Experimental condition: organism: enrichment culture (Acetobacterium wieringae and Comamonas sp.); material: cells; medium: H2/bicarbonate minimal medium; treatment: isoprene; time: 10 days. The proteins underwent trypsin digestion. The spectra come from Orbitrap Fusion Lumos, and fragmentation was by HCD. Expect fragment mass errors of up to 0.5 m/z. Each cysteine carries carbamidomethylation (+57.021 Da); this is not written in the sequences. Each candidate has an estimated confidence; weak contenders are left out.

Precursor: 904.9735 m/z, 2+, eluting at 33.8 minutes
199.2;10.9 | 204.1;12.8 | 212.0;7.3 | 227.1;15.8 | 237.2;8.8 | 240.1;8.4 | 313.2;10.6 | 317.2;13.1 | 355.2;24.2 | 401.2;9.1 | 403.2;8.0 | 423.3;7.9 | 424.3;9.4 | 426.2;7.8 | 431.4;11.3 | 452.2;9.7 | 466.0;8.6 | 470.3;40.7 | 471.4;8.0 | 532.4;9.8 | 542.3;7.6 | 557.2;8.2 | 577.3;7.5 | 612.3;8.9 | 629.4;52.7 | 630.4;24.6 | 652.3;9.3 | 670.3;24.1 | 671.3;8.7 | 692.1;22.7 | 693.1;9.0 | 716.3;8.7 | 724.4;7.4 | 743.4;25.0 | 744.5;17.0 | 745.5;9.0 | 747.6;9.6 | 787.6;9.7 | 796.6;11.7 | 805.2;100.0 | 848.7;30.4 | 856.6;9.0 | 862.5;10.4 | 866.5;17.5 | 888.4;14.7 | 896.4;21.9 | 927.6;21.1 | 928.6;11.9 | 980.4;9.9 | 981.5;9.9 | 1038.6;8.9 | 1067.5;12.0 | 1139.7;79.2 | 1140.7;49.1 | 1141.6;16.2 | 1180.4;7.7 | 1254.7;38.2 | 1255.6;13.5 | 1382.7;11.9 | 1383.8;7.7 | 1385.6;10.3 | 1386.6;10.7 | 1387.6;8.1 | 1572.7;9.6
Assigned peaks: y_2 (204.1), y_3 (317.2), y_4 (431.4), y_5 (532.4), y_6-NH3 (612.3), y_6 (629.4), y_6 M+1 (630.4), b_6-H2O (652.3), b_6 (670.3), b_6 M+1 (671.3), y_13^2 (692.1), y_7 (743.4), y_15^2 (805.2), y_16^2 (848.7), y_8 (856.6), y_9 (927.6), y_9 M+1 (928.6), a_10 (1038.6), y_11 (1139.7), y_11 M+1 (1140.7), y_12 (1254.7), y_12 M+1 (1255.6), y_13 (1382.7), y_13 M+1 (1383.8)
Proposed peptides: {"LSPEKDPDALNPTNLGK": "almost certain"}
Modifications: none | Elemental formula: C78H129N21O28 | Monoisotopic mass: 1807.9316 Da | Explained intensity: 57% | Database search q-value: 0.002 | Measured neutral mass: 1807.932 Da | Residues the ladder does not order: P3-E4, P7-D8, G16-K17